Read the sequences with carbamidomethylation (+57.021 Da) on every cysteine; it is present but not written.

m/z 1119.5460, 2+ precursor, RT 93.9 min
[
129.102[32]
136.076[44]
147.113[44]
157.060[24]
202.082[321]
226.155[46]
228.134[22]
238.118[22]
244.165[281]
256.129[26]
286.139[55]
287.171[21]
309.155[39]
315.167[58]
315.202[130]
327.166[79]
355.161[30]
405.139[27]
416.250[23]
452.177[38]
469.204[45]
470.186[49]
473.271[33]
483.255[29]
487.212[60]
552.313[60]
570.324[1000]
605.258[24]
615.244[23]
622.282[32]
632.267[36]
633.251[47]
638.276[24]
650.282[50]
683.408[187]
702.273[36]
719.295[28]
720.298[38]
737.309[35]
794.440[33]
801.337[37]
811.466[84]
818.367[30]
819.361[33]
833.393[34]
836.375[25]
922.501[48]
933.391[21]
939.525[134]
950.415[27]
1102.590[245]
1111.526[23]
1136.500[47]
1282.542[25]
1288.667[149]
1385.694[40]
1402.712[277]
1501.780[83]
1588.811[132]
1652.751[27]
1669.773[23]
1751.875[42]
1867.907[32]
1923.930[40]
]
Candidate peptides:
#1 SNIGN[+0.9840]YNVSWYQQLPGTAPK (prob. 0.70)
#2 SNIGN[+0.9840]NYVSWYQQLPGTAPK (prob. 0.05)
The order of two neighbouring residues is in doubt.
Precursor neutral mass: 2237.077 Da
Fragment matches for the first candidate:
570.324 y6
202.082 b2
244.165 y2
1102.590 y10
683.408 y7
1288.667 y11
939.525 y9
1588.811 y14
315.202 y3
811.466 y8
327.166 internal-PGTA
552.313 y6-18
487.212 b5
315.167 b3
286.139 internal-IGN[+0.9840]
650.282 b6
470.186 b5-17
922.501 y9-17
633.251 b6-17
1136.500 b10
226.155 y2-18
469.204 b5-18
147.113 y1
136.076 Imm-Y
1751.875 y15
1923.930 y17
632.267 b6-18
473.271 y5
794.440 y8-17
622.282 a6
129.102 y1-18
355.161 b4-17
950.415 b9
256.129 internal-PGT
1282.542 b11-17
416.250 y4
238.118 internal-PGT-18
228.134 internal-NI
287.171 a3
933.391 b9-17

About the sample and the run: The sample derives from Homo sapiens. The fragments were produced by HCD.